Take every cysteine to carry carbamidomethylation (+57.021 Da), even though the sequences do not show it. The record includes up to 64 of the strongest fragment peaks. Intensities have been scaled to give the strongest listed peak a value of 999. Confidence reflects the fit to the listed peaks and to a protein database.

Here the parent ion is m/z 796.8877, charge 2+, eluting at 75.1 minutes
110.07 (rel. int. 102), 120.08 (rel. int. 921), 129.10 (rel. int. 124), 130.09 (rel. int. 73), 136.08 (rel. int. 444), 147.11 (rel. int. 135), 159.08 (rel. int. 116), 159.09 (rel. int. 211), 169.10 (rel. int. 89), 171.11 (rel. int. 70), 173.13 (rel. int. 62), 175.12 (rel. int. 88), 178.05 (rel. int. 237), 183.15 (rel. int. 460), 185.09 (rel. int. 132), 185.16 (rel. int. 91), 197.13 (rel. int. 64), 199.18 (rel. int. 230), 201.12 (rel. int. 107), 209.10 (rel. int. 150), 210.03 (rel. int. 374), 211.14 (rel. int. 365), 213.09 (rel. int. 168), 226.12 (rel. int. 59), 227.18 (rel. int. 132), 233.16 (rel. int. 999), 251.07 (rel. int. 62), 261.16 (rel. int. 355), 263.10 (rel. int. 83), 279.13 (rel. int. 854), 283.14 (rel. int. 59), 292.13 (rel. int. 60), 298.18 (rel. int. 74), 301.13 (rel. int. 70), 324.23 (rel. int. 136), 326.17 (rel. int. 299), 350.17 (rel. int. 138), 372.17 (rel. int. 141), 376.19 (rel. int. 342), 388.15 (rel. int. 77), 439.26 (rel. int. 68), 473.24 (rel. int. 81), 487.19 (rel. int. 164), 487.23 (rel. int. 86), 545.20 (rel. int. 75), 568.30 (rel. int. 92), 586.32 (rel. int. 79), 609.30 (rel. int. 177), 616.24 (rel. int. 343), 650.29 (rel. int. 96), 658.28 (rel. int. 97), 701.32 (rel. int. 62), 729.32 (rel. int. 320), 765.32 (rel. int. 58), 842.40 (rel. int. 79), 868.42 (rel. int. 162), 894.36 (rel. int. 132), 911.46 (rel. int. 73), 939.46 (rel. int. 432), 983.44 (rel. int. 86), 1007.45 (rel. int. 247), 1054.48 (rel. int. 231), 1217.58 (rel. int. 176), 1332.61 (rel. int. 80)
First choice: LFDPIIEDYHAPY
Probability: 99%
Modifications: none
Formula: C77H105N15O22
Theoretical neutral mass: 1591.7559 Da
Error: +3.1 ppm
Cleavages seen: 10 of 12
Protein: Arginine kinase (PLOB_00011078, A0ABN8QZ33)
Residues: 475-487
Measured neutral mass: 1591.761 Da
Specificity: one end was not made by the enzyme
Stretches of unproven order: L1-F2, P12-Y13
Peak labels:
110.07 (rel. int. 102) [imm. H], 120.08 (rel. int. 921) [imm. F], 129.10 (rel. int. 124) [none], 130.09 (rel. int. 73) [none], 136.08 (rel. int. 444) [imm. Y], 147.11 (rel. int. 135) [none], 159.08 (rel. int. 116) [none], 159.09 (rel. int. 211) [none], 169.10 (rel. int. 89) [int AP], 171.11 (rel. int. 70) [none], 173.13 (rel. int. 62) [none], 175.12 (rel. int. 88) [none], 178.05 (rel. int. 237) [none], 183.15 (rel. int. 460) [int PI-CO], 185.09 (rel. int. 132) [int DP-CO], 185.16 (rel. int. 91) [none], 197.13 (rel. int. 64) [none], 199.18 (rel. int. 230) [int II-CO], 201.12 (rel. int. 107) [none], 209.10 (rel. int. 150) [int HA], 210.03 (rel. int. 374) [none], 211.14 (rel. int. 365) [int PI], 213.09 (rel. int. 168) [int DP], 226.12 (rel. int. 59) [none], 227.18 (rel. int. 132) [int II], 233.16 (rel. int. 999) [a2], 251.07 (rel. int. 62) [none], 261.16 (rel. int. 355) [b2], 263.10 (rel. int. 83) [int FD], 279.13 (rel. int. 854) [y2], 283.14 (rel. int. 59) [none], 292.13 (rel. int. 60) [none], 298.18 (rel. int. 74) [none], 301.13 (rel. int. 70) [int YH], 324.23 (rel. int. 136) [int PII], 326.17 (rel. int. 299) [int DPI], 350.17 (rel. int. 138) [y3], 372.17 (rel. int. 141) [int YHA], 376.19 (rel. int. 342) [b3], 388.15 (rel. int. 77) [none], 439.26 (rel. int. 68) [int DPII], 473.24 (rel. int. 81) [b4], 487.19 (rel. int. 164) [int DYHA], 487.23 (rel. int. 86) [y4], 545.20 (rel. int. 75) [int EDYH], 568.30 (rel. int. 92) [int PIIED], 586.32 (rel. int. 79) [b5], 609.30 (rel. int. 177) [y10(2+)], 616.24 (rel. int. 343) [none], 650.29 (rel. int. 96) [y5], 658.28 (rel. int. 97) [none], 701.32 (rel. int. 62) [none], 729.32 (rel. int. 320) [none], 765.32 (rel. int. 58) [y6], 842.40 (rel. int. 79) [none], 868.42 (rel. int. 162) [none], 894.36 (rel. int. 132) [y7], 911.46 (rel. int. 73) [none], 939.46 (rel. int. 432) [none], 983.44 (rel. int. 86) [none], 1007.45 (rel. int. 247) [y8], 1054.48 (rel. int. 231) [none], 1217.58 (rel. int. 176) [y10], 1332.61 (rel. int. 80) [y11]

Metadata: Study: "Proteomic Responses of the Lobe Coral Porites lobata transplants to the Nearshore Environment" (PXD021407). Species sampled: Porites lobata. Digestion protease: trypsin. Acquisition details: instrument Q Exactive, fragmentation HCD.